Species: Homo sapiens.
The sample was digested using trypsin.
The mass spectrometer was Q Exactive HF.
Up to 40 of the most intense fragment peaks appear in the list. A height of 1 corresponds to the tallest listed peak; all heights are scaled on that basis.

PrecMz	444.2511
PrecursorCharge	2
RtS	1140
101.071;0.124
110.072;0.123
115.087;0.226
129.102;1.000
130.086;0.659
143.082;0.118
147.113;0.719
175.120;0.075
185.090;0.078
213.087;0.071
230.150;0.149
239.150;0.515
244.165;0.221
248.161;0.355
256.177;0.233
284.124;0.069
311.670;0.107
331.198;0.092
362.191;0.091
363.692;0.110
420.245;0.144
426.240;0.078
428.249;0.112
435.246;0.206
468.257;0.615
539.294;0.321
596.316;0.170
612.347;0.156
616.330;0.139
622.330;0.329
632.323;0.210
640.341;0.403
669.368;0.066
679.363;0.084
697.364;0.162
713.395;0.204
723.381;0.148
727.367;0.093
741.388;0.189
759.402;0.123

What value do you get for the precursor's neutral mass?
886.488 Da [(m/z − 1.00728) × 2].

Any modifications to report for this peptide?
No reportable modification.

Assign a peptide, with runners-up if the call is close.
VRPDATTK
Estimated confidence: high

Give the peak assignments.
129.102 y1-18, 130.086 y1-17, 147.113 y1, 213.087 internal PD, 230.150 y2-18, 239.150 b2-17, 248.161 y2, 256.177 b2, 284.124 internal PDA, 311.670 b6-18^2, 331.198 y3-18, 362.191 b7-18^2, 420.245 y4, 435.246 precursor-18^2, 468.257 b4, 539.294 b5, 612.347 a6, 622.330 b6-18, 632.323 y6, 640.341 b6, 713.395 a7, 723.381 b7-18, 741.388 b7

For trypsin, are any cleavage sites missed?
No missed sites.